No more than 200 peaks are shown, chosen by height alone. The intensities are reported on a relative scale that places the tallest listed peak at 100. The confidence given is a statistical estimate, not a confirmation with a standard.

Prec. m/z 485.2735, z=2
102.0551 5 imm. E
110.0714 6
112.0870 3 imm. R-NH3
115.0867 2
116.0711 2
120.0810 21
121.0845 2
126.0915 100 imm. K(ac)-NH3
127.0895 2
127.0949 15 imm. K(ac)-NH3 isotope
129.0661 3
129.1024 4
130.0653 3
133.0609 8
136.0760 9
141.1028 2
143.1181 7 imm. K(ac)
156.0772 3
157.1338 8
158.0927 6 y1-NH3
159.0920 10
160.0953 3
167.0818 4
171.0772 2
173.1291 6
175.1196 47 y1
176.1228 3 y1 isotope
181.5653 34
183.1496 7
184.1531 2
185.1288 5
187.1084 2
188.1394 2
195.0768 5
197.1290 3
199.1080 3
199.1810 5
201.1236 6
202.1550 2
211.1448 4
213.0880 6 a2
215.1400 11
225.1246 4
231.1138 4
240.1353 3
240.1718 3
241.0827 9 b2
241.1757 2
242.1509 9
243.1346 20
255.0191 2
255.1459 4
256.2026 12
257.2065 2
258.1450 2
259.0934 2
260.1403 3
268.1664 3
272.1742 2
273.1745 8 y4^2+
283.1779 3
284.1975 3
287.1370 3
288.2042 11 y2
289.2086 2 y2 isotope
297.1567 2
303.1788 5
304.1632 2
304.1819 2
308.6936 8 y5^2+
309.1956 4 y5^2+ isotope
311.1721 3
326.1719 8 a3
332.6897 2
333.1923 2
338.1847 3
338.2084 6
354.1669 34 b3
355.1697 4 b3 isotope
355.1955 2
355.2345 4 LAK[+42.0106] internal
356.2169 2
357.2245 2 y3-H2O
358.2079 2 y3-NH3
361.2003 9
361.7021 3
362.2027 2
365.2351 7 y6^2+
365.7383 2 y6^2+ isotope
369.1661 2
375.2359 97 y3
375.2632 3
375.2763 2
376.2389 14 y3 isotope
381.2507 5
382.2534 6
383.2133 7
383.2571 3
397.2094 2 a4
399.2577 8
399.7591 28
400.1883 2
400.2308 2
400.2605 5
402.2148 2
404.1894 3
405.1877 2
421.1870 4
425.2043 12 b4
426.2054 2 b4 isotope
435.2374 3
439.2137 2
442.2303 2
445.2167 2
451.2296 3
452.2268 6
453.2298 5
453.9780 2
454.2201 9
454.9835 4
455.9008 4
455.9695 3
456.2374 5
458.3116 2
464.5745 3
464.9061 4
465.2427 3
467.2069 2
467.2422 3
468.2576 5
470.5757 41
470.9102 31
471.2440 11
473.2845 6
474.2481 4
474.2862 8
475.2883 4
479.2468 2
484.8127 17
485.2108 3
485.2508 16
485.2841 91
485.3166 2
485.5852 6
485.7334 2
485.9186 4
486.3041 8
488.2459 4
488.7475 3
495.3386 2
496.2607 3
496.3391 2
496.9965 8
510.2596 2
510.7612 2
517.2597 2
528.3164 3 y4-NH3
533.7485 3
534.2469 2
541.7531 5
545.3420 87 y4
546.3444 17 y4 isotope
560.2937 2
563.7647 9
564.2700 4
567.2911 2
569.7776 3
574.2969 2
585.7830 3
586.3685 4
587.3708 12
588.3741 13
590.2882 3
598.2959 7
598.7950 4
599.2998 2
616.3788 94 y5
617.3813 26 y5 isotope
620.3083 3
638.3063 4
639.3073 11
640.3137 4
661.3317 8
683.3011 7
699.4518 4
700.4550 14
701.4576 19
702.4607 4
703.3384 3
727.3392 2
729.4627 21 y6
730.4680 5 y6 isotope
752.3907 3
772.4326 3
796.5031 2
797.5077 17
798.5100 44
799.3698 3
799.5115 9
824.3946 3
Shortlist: {"[-17.0265]-QELAK[+42.0106]SIR": "very high"}
Error: +3.5 ppm | Bond coverage: 6 of 7 | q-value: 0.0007 | Taxon: Saccharomyces cerevisiae | Measured neutral mass: 968.532 Da | Stretches of unproven order: Q1-E2

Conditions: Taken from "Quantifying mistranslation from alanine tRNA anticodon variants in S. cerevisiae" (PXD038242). Sample origin: Saccharomyces cerevisiae. Experimental condition: material: cells; medium: medium lacking leucine and uracil. Digestion: trypsin. Note that the data were acquired on Orbitrap Eclipse with HCD fragmentation.